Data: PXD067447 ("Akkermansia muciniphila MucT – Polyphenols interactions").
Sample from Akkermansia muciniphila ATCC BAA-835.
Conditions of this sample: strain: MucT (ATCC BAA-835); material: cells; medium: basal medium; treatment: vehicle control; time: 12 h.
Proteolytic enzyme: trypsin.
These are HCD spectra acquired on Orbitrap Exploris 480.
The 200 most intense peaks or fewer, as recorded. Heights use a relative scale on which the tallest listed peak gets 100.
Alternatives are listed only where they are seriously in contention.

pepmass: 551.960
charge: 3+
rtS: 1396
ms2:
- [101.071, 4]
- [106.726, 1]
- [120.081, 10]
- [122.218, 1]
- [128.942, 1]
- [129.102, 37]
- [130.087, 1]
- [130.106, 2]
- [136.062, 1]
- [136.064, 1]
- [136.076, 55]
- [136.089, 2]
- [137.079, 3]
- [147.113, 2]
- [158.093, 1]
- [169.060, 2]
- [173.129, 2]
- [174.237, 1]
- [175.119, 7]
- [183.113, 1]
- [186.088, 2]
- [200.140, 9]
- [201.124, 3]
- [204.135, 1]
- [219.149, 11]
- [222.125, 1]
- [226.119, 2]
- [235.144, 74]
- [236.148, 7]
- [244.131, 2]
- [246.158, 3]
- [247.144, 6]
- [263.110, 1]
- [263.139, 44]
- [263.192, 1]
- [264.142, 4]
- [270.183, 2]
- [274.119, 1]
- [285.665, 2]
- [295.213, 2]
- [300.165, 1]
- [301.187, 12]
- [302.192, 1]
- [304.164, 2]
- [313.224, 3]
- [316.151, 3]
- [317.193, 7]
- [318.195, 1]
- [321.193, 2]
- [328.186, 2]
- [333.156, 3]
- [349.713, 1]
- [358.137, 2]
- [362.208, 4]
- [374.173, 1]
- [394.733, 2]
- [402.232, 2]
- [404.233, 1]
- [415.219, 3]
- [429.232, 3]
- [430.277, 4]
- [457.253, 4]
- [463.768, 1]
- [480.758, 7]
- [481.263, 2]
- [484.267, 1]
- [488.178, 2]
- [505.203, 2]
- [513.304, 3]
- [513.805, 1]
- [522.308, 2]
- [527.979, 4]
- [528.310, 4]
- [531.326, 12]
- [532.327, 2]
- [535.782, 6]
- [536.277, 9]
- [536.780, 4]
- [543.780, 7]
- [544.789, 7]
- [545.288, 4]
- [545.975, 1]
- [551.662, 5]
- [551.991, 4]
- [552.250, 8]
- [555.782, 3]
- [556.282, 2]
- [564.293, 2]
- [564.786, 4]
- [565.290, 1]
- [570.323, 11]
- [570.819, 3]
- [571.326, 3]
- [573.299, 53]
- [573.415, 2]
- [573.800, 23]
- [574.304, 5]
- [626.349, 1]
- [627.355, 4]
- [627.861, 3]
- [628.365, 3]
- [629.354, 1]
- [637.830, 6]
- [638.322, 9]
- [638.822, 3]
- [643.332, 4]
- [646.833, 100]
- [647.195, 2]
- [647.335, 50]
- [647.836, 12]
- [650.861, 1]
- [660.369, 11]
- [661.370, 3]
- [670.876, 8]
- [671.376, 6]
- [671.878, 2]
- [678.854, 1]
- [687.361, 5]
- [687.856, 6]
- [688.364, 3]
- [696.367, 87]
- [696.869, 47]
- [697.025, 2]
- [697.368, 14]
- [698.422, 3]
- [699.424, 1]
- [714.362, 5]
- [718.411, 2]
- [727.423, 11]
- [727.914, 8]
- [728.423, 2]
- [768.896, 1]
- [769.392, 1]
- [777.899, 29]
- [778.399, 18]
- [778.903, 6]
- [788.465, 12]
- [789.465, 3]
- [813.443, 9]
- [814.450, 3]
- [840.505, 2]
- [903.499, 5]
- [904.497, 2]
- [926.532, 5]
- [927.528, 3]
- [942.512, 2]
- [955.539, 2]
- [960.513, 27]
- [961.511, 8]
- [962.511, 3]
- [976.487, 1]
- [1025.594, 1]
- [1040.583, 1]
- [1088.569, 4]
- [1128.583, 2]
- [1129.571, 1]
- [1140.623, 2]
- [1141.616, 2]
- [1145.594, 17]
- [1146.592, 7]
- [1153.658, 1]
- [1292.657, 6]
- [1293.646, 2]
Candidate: VYVFGQGDKETLAAR
P(correct): 0.99
Modifications: none
Formula: C74H116N20O23
Share of listed intensity explained: 74%
Cleavages seen: 13 of 14
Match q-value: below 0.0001
Precursor neutral mass: 1652.858 Da
Peak assignments: imm Q at 101.071, imm F at 120.081, imm Y at 136.076, imm Y isotope at 137.079, y1-NH3 at 158.093, y1 at 175.119, int. GQ at 186.088, int. VF-CO at 219.149, a2 at 235.144, a2 isotope at 236.148, int. DK at 244.131, y2 at 246.158, int. VF at 247.144, b2 at 263.139, b2 isotope at 264.142, y3-NH3 at 300.165, int. VFG at 304.164, y3 at 317.193, y3 isotope at 318.195, int. FGQ at 333.156, int. GQGD at 358.137, b3 at 362.208, y7²⁺ at 394.733, int. ETLA at 415.219, y4 at 430.277, y9²⁺ at 480.758, y9²⁺ isotope at 481.263, y5 at 531.326, y5 isotope at 532.327, y10-H2O²⁺ at 535.782, y10-NH3²⁺ at 536.277, y10-NH3²⁺ isotope at 536.780, y11-H2O²⁺ at 564.293, y11-NH3²⁺ at 564.786, y11-NH3²⁺ isotope at 565.290, y11²⁺ at 573.299, y11²⁺ isotope at 573.800, y11²⁺ 2nd isotope at 574.304, y12-H2O²⁺ at 637.830, y12-NH3²⁺ at 638.322, y12-NH3²⁺ isotope at 638.822, y12²⁺ at 646.833, y12²⁺ isotope at 647.335, y12²⁺ 2nd isotope at 647.836, y6 at 660.369, y6 isotope at 661.370, y13-H2O²⁺ at 687.361, y13-NH3²⁺ at 687.856, y13-NH3²⁺ isotope at 688.364, y13²⁺ at 696.367, y13²⁺ isotope at 696.869, y13²⁺ 2nd isotope at 697.368, y14-H2O²⁺ at 768.896, y14-NH3²⁺ at 769.392, y14²⁺ at 777.899, y14²⁺ isotope at 778.399, y14²⁺ 2nd isotope at 778.903, y7 at 788.465, y7 isotope at 789.465, y9 at 960.513, y9 isotope at 961.511, y9 2nd isotope at 962.511, b9-H2O at 976.487, y10 at 1088.569, y11 at 1145.594, y11 isotope at 1146.592, y12 at 1292.657
Probable second peptide in the scan: AKISLDVLDKPATPGK [z=3] - y1 at 147.113, b2 at 200.140, y2 at 204.135, y3 at 301.187, b3 at 313.224, y4 at 402.232, y6 at 570.323, b6 at 628.365, y7 at 698.422, y8 at 813.443, y9 at 926.532, y10 at 1025.594, y11 at 1140.623